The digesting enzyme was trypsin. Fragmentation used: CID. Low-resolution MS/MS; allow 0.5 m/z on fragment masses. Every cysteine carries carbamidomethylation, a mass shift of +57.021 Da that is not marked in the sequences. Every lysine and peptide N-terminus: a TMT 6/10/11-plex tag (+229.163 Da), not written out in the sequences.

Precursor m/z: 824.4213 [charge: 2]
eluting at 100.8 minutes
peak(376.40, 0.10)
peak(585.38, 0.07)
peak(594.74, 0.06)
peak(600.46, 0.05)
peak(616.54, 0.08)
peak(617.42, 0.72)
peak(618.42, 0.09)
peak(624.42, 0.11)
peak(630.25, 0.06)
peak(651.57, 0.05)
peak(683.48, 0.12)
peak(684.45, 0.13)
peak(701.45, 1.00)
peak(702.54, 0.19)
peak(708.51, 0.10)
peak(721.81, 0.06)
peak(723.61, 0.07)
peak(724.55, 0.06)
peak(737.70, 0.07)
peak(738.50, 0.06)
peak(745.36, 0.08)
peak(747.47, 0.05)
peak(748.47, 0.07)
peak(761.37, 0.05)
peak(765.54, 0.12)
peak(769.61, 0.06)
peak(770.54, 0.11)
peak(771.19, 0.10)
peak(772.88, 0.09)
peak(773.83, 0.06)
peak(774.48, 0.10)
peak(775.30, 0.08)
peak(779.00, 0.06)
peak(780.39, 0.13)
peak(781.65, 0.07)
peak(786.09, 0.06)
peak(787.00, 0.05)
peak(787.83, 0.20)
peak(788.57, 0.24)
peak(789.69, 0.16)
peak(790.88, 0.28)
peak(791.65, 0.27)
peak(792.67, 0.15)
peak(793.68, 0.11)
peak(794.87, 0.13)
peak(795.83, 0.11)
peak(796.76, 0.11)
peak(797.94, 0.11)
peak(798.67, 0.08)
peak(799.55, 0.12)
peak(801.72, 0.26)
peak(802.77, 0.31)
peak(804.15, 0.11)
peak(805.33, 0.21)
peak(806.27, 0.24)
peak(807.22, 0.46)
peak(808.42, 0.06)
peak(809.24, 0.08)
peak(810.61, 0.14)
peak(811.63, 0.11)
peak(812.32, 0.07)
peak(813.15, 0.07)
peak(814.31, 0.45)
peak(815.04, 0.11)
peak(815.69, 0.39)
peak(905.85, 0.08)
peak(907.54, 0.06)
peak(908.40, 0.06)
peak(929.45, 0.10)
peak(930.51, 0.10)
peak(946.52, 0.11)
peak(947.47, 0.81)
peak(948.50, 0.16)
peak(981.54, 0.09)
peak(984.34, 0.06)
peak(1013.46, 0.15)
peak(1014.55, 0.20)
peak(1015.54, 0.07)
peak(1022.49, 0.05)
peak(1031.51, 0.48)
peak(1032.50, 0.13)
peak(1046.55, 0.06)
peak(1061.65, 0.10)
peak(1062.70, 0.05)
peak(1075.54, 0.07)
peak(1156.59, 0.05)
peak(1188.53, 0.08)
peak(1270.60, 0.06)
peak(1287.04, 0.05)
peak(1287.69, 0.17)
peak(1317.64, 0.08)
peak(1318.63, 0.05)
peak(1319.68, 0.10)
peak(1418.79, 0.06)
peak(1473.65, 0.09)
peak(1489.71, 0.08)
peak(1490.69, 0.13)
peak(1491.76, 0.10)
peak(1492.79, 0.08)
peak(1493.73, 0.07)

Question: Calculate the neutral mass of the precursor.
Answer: Result 1646.828 Da; calc: (m/z − 1.00728) × 2.

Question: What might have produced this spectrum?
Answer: TNGDQSDQLVWR, probability 99%

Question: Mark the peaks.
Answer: 701.45: y5 | 1031.51: y8 | 1317.64: y11 | 617.42: b4 | 745.36: b5 | 947.47: b7 | 1075.54: b8 | 1188.53: b9 | 1287.69: b10 | 1473.65: b11 | 683.48: y5-H2O | 684.45: y5-NH3 | 1014.55: y8-NH3 | 600.46: b4-NH3 | 929.45: b7-H2O | 1270.60: b10-NH3 | 815.69: p-H2O++ | 618.42: b4 isotope | 702.54: y5 isotope | 948.50: b7 isotope | 1015.54: y8-NH3 isotope | 1032.50: y8 isotope | 1318.63: y11 isotope